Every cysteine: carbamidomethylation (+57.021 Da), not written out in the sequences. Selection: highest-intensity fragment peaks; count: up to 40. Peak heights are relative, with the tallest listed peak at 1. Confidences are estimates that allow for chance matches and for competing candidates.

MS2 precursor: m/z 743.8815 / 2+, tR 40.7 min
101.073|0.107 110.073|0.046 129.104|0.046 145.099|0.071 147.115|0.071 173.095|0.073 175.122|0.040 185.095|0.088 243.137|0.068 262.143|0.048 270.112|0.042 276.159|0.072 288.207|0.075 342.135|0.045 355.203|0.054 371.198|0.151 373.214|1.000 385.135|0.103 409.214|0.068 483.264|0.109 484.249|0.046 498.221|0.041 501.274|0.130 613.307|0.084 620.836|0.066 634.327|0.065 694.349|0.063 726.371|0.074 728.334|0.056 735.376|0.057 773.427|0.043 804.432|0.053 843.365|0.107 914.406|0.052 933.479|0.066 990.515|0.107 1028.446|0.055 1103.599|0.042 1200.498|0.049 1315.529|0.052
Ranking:
- VPDELEAVASNNTK (highly likely, 90%)
PTMs: none; Elemental formula: C62H103N17O25; Precursor error: +11.7 ppm; Share of listed intensity explained: 11%; Bond coverage: 5 of 13; Residues whose order the peaks leave open: P2-L5, A7-V8, A9-T13
Annotation:
- y1-H2O, 129.104
- y1, 147.115
- y6, 634.327
- y13++, 694.349
- prec-NH3++, 735.376
- y8, 804.432
- y9, 933.479

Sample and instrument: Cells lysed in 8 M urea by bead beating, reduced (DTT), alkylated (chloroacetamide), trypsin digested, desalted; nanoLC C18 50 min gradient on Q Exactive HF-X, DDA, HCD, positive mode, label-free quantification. Conditions of this sample: material: bacterial cells; medium: meat simulation medium; time: exponential growth phase. Peptides were produced with trypsin as the protease. These are HCD spectra acquired on Q Exactive HF-X.